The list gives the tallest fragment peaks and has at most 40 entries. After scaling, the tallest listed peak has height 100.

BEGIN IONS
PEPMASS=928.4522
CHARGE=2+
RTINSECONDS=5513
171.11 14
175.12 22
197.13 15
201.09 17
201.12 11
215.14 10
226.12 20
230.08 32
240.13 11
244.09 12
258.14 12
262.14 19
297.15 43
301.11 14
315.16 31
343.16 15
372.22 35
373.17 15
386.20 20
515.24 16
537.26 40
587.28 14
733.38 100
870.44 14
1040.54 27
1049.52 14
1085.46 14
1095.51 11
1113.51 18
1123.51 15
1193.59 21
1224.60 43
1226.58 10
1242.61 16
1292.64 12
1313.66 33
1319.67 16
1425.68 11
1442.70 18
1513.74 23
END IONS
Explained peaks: 733.38 [y6]; 1224.60 [y10-H2O]; 537.26 [y4]; 1313.66 [y11]; 230.08 [b3]; 315.16 [a4]; 1040.54 [y9]; 1513.74 [y13]; 262.14 [y2]; 1442.70 [y12]; 201.09 [int. AE]; 1242.61 [y10]; 373.17 [y3-NH3]; 1123.51 [b11]; 343.16 [b4]; 197.13 [int. PV]; 587.28 [int. PVFQD]; 171.11 [int. GI]; 870.44 [y7]; 244.09 [int. QD]; 1095.51 [a11]; 1425.68 [y12-NH3]
Match: GDGIAEAW[Oxidation]LGHPVFQDK
Assignment confidence: highly likely, 90%
Mods: oxidation on W8
Calculated mass: 1854.8901 Da
Bonds covered: 10 of 16
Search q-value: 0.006
Neutral mass: 1854.890 Da
Order taken from the database: G1-G3, L9-G10, P12-V13, F14-Q15, D16-K17

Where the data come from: Digested with trypsin. The instrument in this experiment was Q Exactive.